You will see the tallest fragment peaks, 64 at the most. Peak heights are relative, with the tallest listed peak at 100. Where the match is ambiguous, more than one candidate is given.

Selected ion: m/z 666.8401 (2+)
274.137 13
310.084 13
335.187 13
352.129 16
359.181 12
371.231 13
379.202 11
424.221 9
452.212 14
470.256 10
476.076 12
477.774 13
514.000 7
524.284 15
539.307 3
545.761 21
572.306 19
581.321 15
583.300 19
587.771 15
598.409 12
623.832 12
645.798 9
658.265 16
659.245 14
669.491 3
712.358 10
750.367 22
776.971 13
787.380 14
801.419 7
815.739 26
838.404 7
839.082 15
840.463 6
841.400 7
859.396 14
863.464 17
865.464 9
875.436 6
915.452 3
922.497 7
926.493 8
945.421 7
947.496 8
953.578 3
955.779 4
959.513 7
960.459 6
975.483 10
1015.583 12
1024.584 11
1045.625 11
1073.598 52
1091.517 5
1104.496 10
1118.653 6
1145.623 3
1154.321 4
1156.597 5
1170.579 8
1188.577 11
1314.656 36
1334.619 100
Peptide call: GDSPIIEK[+86.0368]MEK
Match probability: 0.75
Other candidates: GDSPIIEKMEK[+86.0368], 0.15
Localization is not certain.
Protein match: PHD finger protein 11 (Phf11, A6H5X4); Protein positions: 15-25
Explained peaks for the first candidate:
1073.598: y8
750.367: y5
572.306: y9-NH3^2+
863.464: y6
452.212: b5-H2O
712.358: b7
926.493: b8
959.513: y7-NH3

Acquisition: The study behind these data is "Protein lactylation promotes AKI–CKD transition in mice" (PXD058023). Sample origin: Mus musculus. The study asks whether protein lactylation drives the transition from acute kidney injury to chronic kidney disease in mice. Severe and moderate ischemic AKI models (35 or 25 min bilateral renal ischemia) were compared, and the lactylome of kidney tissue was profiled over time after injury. Recorded for this sample: material: kidney. Peptides were produced with trypsin as the protease. Run on timsTOF Pro. The software merged each recognised isotope cluster into one peak at charge 1.